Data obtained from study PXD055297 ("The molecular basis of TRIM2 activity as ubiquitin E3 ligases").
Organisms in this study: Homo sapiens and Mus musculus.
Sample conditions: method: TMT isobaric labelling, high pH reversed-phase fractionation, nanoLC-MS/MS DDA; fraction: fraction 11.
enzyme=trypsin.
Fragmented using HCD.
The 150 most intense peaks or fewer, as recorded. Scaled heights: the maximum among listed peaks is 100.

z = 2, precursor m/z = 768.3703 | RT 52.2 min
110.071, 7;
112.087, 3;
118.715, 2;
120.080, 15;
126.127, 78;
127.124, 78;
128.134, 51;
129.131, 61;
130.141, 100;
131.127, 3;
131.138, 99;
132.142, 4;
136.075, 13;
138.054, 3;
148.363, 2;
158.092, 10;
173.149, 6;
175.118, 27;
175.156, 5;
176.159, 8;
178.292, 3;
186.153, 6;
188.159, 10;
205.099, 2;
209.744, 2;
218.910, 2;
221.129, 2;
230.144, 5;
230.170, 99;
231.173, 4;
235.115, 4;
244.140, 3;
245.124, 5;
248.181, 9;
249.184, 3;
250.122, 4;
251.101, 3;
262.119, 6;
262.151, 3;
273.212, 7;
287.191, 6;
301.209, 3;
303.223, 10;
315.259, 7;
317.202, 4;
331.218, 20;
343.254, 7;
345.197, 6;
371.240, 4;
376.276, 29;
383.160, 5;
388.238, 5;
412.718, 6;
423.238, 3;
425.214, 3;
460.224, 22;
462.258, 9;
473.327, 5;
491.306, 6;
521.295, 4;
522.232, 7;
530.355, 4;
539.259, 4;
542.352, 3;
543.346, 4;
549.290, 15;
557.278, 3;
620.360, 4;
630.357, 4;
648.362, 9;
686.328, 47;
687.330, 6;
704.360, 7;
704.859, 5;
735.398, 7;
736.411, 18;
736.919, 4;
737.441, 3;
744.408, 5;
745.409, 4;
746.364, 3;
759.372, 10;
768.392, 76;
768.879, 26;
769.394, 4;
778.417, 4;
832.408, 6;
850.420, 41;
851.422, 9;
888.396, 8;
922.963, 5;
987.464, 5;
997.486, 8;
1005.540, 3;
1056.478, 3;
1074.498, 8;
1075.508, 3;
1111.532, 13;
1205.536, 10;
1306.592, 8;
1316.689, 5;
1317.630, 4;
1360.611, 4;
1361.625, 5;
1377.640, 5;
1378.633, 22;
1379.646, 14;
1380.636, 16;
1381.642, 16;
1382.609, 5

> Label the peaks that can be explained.
175.12 [y1]; 262.15 [y2]; 425.21 [y3]; 539.26 [y4]; 686.33 [y5]; 888.40 [y7]; 987.46 [y8]; 1074.50 [y9]; 1205.54 [y10]; 331.22 [b1]; 462.26 [b2]; 549.29 [b3]; 648.36 [b4]; 735.40 [b5]; 850.42 [b6]; 997.49 [b7]; 1111.53 [b8]; 1361.63 [b10]; 158.09 [y1-17]; 244.14 [y2-18]; 245.12 [y2-17]; 522.23 [y4-17]; 1056.48 [y9-18]; 630.36 [b4-18]; 832.41 [b6-18]; 303.22 [a1]; 521.30 [a3]; 759.37 [p-18^2+]; 251.10 [int(YS)]; 262.12 [int(FN)]; 112.09 [imm(R-17)]; 120.08 [imm(F)]; 136.08 [imm(Y)]; 230.17 [intact tag]; 126.13 [reporter]; 127.12 [reporter]; 128.13 [reporter]; 129.13 [reporter]; 130.14 [reporter]; 131.14 [reporter]; 132.14 [reporter 13C]; 231.17 [intact tag 13C]; 687.33 [y5 13C]; 851.42 [b6 13C]; 1075.51 [y9 13C]

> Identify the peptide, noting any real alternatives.
(+229.16)-TMSVSDFNYSR [99%]

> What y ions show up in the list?
y1, y2, y3, y4, y5, y7, y8, y9 and y10.

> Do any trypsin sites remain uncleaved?
No site was missed.